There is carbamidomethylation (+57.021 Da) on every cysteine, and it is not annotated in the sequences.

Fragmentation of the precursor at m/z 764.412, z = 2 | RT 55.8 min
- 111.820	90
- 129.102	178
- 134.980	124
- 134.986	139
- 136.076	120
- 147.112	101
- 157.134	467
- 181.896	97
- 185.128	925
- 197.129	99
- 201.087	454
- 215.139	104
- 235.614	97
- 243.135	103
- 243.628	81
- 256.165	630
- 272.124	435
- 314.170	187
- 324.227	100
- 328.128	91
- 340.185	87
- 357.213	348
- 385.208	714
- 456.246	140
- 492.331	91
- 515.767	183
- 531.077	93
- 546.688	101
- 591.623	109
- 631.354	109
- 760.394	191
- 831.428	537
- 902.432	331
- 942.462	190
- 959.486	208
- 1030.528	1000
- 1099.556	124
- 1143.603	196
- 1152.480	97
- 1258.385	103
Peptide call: IAAEIAQAEEQARK (99%)
Mods: none
Calculated mass: 1526.8053 Da
Intensity explained: 76%
Cleavages seen: 9 of 13
Protein match: SWI/SNF-related matrix-associated actin-dependent regulator of chromatin subfamily E member 1 (Smarce1, O54941)
Position in protein: 285-298
Precursor neutral mass: 1526.809 Da
Labelled peaks:
129.102: y1-18
147.112: y1
157.134: a2
185.128: b2
201.087: internal AE
215.139: internal EI-28
243.135: internal EI
256.165: b3
272.124: internal AAE
314.170: internal AEI
357.213: a4
385.208: b4
515.767: y9^2
631.354: y5
760.394: y6
831.428: y7
942.462: y8-17
959.486: y8
1030.528: y9
1143.603: y10

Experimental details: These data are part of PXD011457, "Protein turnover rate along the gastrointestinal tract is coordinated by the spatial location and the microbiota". The origin of the sample is Mus musculus. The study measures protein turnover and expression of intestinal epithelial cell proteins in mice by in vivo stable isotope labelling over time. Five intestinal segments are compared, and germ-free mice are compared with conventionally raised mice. The sample: fraction: SAX fraction pH 11. Proteolytic enzyme: trypsin. Peptide fragmentation: HCD.